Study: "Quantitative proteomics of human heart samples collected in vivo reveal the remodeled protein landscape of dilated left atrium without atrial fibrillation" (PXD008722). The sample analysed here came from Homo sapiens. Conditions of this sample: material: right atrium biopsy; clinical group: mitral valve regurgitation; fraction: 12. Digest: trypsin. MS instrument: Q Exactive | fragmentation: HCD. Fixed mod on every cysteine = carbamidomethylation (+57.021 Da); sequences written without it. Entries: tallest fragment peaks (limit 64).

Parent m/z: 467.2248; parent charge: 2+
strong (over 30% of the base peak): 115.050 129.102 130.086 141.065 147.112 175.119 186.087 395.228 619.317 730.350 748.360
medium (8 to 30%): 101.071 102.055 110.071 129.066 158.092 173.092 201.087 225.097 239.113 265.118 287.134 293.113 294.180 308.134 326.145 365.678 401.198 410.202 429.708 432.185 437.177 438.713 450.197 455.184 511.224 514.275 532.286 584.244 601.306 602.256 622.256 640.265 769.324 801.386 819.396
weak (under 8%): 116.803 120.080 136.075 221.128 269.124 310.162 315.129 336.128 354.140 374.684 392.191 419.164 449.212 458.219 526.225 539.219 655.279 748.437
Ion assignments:
| m/z | ion |
|---|---|
| 748.360 | y6 |
| 619.317 | y5 |
| 129.102 | y1-H2O |
| 395.228 | y3 |
| 186.087 | b3 |
| 147.112 | y1 |
| 115.050 | b2 |
| 730.350 | y6-H2O |
| 130.086 | y1-NH3 |
| 819.396 | y7 |
| 438.713 | y8 2+ |
| 410.202 | y7 2+ |
| 294.180 | y2 |
| 532.286 | y4 |
| 201.087 | internal AE |
| 110.071 | imm(H) |
| 101.071 | internal GA-CO |
| 365.678 | y6-H2O 2+ |
| 102.055 | imm(E) |
| 287.134 | a4 |
| 601.306 | y5-H2O |
| 326.145 | internal SHT |
| 129.066 | internal GA |
| 173.092 | internal AE-CO |
| 225.097 | internal SH |
| 514.275 | y4-H2O |
| 455.184 | internal ESHT |
| 429.708 | y8-H2O 2+ |
| 640.265 | b7 |
| 158.092 | a3 |
| 622.256 | b7-H2O |
| 239.113 | internal HT |
| 769.324 | b8-H2O |
| 308.134 | internal SHT-H2O |
| 401.198 | y7-H2O 2+ |
| 801.386 | y7-H2O |
| 511.224 | a6 |
| 539.219 | b6 |
| 458.219 | p-H2O 2+ |
| 354.140 | internal ESH |
| 310.162 | y5 2+ |
| 120.080 | imm(F) |
| 336.128 | internal ESH-H2O |
| 374.684 | y6 2+ |
| 315.129 | b4 |
Candidate: GGAESHTFK - near certain
Precursor error: -0.2 ppm
Intensity explained: 75%
Bond coverage: 8 of 8
Taxon: Homo sapiens
Observed mass: 932.435 Da